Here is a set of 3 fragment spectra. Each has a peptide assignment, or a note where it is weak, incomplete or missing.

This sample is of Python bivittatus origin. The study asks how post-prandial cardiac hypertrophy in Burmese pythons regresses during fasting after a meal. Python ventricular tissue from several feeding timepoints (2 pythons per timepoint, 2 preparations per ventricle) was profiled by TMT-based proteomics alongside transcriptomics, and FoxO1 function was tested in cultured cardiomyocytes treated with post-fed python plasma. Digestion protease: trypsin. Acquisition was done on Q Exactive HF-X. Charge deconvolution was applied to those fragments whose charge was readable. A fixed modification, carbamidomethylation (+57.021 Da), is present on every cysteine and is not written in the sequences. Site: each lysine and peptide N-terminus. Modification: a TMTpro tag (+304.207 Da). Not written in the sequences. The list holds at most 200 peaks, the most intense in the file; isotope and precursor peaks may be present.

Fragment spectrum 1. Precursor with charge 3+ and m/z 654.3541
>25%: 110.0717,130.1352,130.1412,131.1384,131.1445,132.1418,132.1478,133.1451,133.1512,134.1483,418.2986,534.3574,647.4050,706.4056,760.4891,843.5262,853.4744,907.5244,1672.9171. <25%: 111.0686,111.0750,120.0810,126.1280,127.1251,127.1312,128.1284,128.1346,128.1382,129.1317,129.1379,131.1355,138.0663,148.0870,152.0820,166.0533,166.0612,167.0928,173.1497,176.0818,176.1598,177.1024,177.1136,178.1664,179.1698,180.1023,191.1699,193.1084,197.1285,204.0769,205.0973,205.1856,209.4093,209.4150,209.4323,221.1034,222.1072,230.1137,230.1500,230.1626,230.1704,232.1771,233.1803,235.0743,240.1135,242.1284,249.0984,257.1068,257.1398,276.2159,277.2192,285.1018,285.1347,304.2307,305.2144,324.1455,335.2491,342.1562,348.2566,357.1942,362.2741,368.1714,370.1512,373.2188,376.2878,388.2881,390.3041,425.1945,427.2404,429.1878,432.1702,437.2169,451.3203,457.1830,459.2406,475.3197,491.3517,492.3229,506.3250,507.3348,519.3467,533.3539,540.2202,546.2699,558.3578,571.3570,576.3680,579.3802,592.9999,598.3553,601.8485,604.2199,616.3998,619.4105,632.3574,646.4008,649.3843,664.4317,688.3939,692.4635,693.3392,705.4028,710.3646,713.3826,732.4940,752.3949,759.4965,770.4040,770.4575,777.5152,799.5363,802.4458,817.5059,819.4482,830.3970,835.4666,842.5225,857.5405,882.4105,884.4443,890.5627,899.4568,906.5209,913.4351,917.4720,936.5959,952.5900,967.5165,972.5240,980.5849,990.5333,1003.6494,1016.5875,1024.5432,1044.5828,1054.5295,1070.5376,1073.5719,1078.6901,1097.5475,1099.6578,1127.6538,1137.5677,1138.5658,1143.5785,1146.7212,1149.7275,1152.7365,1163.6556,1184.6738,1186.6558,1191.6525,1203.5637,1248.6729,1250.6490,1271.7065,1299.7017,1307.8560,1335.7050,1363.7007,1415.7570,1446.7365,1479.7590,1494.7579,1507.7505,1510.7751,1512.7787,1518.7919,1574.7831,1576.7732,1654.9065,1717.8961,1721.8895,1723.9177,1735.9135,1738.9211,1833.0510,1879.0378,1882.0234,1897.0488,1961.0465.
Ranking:
  LTGAIMHYGN[Deamidated]M[Oxidation]K (prob. 98%)
Elemental formula: C74[13C]14H143N17[15N]4O24S2; Cleavages seen: 9 of 11; Measured neutral mass: 1960.040 Da
Peak annotations: 451.3203 (y1+), 598.3553 (y2+), 713.3826 (y3+), 357.1942 (y3++), 770.4040 (y4+), 418.2986 (b1+), 519.3467 (b2+), 576.3680 (b3+), 647.4050 (b4+), 760.4891 (b5+), 1191.6525 (b8+), 1248.6729 (b9+), 1363.7007 (b10+), 534.3574 (y2-CH4SO+), 649.3843 (y3-CH4SO+), 706.4056 (y4-CH4SO+), 752.3949 (y4-H2O+), 1137.5677 (y7-CH4SO+), 1250.6490 (y8-CH4SO+), 1479.7590 (y11-CH4SO+), 558.3578 (b3-H2O+), 1446.7365 (b11-CH4SO+), 390.3041 (a1+), 491.3517 (a2+), 619.4105 (a4+), 732.4940 (a5+), 1163.6556 (a8+), 1335.7050 (a10+), 1961.0465 (precursor+), 230.1137 (int TGA), 432.1702 (int MHY), 110.0717 (Imm-H), 305.2144 (intact tag), 126.1280 (reporter ion), 127.1251 (reporter ion), 127.1312 (reporter ion), 128.1284 (reporter ion), 128.1346 (reporter ion), 128.1382 (reporter ion), 129.1317 (reporter ion), 129.1379 (reporter ion), 130.1352 (reporter ion), 130.1412 (reporter ion), 131.1355 (reporter ion), 131.1384 (reporter ion), 131.1445 (reporter ion), 132.1418 (reporter ion), 132.1478 (reporter ion), 133.1451 (reporter ion), 133.1512 (reporter ion), 134.1483 (reporter ion), 111.0750 (Imm-H M+1)

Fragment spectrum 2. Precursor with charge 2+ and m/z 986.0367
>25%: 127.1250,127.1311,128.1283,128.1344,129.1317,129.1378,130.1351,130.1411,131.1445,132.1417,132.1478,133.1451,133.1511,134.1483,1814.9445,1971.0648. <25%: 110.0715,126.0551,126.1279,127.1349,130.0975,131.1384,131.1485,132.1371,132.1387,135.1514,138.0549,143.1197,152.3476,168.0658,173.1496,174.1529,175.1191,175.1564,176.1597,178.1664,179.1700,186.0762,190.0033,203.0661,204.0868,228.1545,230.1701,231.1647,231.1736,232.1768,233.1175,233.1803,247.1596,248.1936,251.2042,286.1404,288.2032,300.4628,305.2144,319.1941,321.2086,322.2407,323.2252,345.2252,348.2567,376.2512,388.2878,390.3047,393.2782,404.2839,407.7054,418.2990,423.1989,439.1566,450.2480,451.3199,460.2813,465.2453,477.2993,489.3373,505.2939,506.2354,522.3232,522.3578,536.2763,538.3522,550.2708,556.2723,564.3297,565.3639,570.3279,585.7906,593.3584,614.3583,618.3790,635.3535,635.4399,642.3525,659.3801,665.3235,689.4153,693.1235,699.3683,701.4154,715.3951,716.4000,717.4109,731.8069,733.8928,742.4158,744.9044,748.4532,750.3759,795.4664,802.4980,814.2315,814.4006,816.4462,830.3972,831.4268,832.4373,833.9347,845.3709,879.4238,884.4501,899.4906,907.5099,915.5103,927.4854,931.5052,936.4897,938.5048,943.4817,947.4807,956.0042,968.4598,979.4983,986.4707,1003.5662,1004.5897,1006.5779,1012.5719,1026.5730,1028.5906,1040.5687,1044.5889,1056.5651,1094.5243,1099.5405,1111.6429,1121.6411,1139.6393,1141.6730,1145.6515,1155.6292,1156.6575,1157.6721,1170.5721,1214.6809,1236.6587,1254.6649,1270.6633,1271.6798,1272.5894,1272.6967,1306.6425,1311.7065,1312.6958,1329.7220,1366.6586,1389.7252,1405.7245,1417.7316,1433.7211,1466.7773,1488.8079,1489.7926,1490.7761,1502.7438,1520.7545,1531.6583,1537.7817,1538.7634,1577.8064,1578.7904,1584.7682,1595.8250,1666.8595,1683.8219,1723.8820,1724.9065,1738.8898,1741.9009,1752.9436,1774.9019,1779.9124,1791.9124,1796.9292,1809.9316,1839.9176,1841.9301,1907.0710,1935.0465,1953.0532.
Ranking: unknown
Measured neutral mass: 1970.059 Da

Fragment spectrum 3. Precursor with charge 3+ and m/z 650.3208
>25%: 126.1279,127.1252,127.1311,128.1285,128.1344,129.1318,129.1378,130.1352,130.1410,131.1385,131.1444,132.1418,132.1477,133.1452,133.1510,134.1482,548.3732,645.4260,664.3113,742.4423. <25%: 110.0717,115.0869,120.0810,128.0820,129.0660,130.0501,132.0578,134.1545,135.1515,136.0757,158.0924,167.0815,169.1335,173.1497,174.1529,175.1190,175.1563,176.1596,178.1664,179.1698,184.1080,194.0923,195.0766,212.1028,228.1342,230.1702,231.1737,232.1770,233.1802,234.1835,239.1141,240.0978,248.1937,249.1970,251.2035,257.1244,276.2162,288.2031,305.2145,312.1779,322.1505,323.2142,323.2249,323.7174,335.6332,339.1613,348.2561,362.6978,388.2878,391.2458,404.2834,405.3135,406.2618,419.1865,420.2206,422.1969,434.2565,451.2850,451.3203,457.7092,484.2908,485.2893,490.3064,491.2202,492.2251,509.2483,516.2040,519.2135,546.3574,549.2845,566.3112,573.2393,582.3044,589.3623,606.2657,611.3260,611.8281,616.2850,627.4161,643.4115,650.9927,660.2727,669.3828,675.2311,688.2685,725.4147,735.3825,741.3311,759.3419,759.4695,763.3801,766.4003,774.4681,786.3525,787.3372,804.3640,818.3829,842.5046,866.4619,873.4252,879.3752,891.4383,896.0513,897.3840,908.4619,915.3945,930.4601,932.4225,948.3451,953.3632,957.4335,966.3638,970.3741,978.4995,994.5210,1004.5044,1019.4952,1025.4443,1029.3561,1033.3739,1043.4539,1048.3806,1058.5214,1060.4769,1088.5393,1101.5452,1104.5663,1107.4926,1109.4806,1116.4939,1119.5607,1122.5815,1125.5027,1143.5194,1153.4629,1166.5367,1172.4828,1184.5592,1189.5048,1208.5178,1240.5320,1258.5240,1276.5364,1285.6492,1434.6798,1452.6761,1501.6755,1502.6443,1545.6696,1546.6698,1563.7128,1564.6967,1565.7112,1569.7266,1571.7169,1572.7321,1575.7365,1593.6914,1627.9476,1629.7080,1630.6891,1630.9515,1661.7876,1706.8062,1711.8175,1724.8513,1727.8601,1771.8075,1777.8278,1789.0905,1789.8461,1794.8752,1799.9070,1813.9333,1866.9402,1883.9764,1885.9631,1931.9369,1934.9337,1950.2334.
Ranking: unidentified
Measured neutral mass: 1947.941 Da